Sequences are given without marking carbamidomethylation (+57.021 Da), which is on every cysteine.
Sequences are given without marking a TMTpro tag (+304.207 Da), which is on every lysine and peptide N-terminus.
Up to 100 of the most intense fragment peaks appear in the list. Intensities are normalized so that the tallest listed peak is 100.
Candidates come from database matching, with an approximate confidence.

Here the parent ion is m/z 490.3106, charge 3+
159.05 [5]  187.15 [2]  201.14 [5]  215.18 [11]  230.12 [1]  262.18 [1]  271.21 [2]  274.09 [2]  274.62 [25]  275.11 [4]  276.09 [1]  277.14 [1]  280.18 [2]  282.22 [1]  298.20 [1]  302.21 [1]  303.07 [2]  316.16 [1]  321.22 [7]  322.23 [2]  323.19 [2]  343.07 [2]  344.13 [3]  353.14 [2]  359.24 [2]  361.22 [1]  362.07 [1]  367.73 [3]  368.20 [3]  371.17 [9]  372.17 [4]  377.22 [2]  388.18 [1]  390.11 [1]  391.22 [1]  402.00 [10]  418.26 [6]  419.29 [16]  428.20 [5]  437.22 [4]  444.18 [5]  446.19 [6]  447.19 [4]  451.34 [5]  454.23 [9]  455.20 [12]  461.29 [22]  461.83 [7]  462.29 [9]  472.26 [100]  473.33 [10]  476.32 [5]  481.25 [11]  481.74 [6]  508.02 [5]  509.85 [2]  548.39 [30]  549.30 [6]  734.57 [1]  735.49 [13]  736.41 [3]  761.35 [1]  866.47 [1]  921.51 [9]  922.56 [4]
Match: IVFAWPK
Confidence: 0.95
PTMs: only the fixed ones | Calculated mass: 1467.9099 Da | Mass error: +0.0 ppm | Matched intensity: 29% | Bonds covered: 4 of 6 | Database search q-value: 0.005 | Protein: Alkyl hydroperoxide reductase C (KY5_5158c, A0A291QF84) | Measured neutral mass: 1467.910 Da
Identified fragments: y1 +K 451.34 | y2 +P 548.39 | y2(2+) 274.62 | y3(2+) +W 367.73 | b1 +I 418.26 | b4 +VFA 735.49 | b5 +W 921.51 | b5(2+) 461.29 | W immonium 159.05 | y2 iso1 549.30 | b4 iso1 736.41 | b5 iso1 922.56

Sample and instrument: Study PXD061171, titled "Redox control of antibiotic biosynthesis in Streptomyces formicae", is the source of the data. The sample material stems from Streptomyces formicae. Recorded for this sample: material: whole-cell biomass; medium: SFM agar; time: 5 days growth. Cleaved with trypsin. The measurements used Orbitrap Eclipse as the mass spectrometer and CID for fragmentation. Fragment tolerance: 0.5 m/z.